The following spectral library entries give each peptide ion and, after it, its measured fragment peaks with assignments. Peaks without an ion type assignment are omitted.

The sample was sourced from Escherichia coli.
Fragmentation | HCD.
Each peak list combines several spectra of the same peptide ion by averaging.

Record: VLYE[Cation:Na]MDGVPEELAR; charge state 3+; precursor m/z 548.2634
BEGIN PEAKS
	136.0759;37% [immonium Y]
	158.0930;13% [y1-NH3]
	175.1191;67% [y1]
	185.1650;56% [a2]
	197.1278;6% [internal VP]
	199.1079;9% [internal PE-CO]
	213.1600;16% [b2]
	227.1026;6% [internal PE]
	246.1558;26% [y2]
	357.6922;13% [y6^2+]
	359.2397;14% [y3]
	488.2835;20% [y4]
	561.1628;14% [internal YE[Cation:Na]MD]
	617.3264;19% [y5]
	634.2845;22% [y11^2+]
	714.3809;26% [y6]
	715.8157;100% [y12^2+]
	772.3596;27% [y13^2+]
	802.3425;7% [a7]
	830.3362;22% [b7]
	870.4676;17% [y8]
END PEAKS
Assignment confidence: 0.99

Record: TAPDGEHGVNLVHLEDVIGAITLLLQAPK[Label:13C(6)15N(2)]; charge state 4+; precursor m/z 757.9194
BEGIN PEAKS
	101.0710;40% [immonium Q]
	102.0549;20% [immonium E]
	110.0712;81% [immonium H]
	129.0656;14% [internal GA]
	137.1161;50% [y1-H2O]
	141.1019;13% [internal AP-CO]
	143.1175;24% [internal IG-CO]
	145.0967;42% [a2]
	155.0810;14% [b2-H2O]
	155.1266;32% [y1]
	157.1331;16% [internal AI-CO]
	169.0967;17% [internal AP]
	171.1123;21% [internal IG]
	173.0917;24% [b2]
	185.1273;27% [internal AI]
	199.1799;30% [internal LL-CO]
	200.1024;14% [internal QA]
	213.0864;18% [internal PD]
	227.1747;28% [internal LL]
	234.1684;19% [y2-H2O]
	243.1333;16% [internal LE]
	251.1494;16% [internal HL]
	252.1789;100% [y2]
	313.1860;18% [internal LQA]
	323.2159;50% [y3]
	434.2470;19% [y4-NH3]
	451.2739;21% [y4]
	495.2186;29% [internal HLED]
	564.3579;56% [y5]
	664.3211;18% [b13^2+]
	677.4418;63% [y6]
	790.5253;29% [y7]
	842.8978;73% [b16^2+]
	891.5728;39% [y8]
	892.4334;46% [b17^2+]
	968.4721;14% [b19-H2O^2+]
	977.4864;26% [b19^2+]
	1190.5745;22% [b12]
END PEAKS
Assignment confidence: 0.99